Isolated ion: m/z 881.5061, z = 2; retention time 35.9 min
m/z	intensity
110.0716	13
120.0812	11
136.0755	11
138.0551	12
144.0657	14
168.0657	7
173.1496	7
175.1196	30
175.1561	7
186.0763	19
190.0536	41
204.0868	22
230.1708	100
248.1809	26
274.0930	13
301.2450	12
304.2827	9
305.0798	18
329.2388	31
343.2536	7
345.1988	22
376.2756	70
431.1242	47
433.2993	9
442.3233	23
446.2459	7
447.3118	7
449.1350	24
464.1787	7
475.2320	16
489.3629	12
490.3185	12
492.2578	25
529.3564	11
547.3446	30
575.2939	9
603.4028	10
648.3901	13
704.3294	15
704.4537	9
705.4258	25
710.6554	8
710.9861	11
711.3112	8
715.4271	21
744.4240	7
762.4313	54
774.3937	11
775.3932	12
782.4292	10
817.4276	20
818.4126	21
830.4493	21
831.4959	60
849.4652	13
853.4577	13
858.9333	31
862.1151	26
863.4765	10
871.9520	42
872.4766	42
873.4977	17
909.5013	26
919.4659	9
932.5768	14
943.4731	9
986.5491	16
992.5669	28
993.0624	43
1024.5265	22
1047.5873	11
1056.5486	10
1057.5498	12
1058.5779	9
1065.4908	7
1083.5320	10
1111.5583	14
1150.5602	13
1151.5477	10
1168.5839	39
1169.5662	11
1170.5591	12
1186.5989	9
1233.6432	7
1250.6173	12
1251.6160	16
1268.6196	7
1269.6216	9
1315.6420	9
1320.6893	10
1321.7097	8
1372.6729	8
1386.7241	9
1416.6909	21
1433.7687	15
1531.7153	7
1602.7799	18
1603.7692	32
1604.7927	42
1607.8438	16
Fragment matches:
y1+ +K(+229.16)	376.2756
y2+ +I	489.3629
y3+ +N	603.4028
y4+ +T	704.4537
y5+ +K(+100.02)	932.5768
y6+ +D	1047.5873
y8+ +AD	1233.6432
y9+ +S	1320.6893
y10+ +L	1433.7687
b1+ +(+229.16)-V	329.2388
b2+ +L	442.3233
b3+ +S	529.3564
b5+ +AD	715.4271
b6+ +D	830.4493
b10+	1386.7241
a1+	301.2450
cleaved tag	230.1708
Putative peptide: (+229.16)-VLSADDK(+100.02)TNIK(+229.16)
Est. probability: 90%
Competing matches: none found
Calculated monoisotopic mass: 1760.9926 Da | Share of listed intensity explained: 21% | Bonds covered: 9 of 10 | Precursor neutral mass: 1760.998 Da | Order taken from the database: A4-D5

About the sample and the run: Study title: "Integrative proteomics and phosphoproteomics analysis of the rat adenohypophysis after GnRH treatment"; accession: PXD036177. The sample material stems from Rattus norvegicus. Sample details: material: adenohypophysis; multiplexed conditions: negative control and GnRH (gonadorelin) treated. Digestion enzyme: trypsin. Instrument: Q Exactive HF (fragmentation by HCD).